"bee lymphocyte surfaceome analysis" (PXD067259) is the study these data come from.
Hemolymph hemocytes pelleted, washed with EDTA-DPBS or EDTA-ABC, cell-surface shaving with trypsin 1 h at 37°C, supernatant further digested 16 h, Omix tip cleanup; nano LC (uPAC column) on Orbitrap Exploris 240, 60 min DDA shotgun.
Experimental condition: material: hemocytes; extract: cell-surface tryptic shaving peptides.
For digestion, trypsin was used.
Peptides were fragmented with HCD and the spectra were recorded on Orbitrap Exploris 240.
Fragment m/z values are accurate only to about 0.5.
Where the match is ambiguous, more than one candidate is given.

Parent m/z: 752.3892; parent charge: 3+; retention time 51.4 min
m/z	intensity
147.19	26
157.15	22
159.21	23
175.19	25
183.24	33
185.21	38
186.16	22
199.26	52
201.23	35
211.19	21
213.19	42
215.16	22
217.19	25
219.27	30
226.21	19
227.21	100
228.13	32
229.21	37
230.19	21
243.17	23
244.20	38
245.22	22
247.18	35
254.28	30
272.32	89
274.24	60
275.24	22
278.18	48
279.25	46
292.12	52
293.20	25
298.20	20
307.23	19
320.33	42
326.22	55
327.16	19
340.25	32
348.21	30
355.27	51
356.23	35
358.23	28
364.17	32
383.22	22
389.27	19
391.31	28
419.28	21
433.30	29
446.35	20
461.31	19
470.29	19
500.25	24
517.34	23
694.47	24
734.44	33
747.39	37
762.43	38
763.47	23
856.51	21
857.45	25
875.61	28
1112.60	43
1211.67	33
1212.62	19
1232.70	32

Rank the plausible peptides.
RAELYEILEDYISAISDVR
Confidence: high

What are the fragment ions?
175.19 y1, 274.24 y2, 389.27 y3, 470.29 b4, 762.43 b6, 875.61 b7, 1232.70 b10, 157.15 y1-H2O, 211.19 b2-NH3, 857.45 b7-H2O, 747.39 y7 or y13 2+, 763.47 b6 13C

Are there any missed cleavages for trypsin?
1 in total, after R1.

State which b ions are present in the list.
b4, b6, b7 and b10.

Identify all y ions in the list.
y1, y2 and y3.